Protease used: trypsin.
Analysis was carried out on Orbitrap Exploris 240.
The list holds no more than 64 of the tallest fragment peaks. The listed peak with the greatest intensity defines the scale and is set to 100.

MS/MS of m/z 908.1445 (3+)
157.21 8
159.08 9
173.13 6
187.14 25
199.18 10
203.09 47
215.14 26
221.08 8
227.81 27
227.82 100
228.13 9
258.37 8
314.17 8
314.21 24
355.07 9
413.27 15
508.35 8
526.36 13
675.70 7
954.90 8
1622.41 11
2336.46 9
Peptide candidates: {"TIVVILPDAGERYLSSVLFEDISAD": "about even"}
Observed mass: 2721.412 Da
Peak annotations:
187.14,a2
215.14,b2
314.21,b3
413.27,b4
508.35,b5-H2O
526.36,b5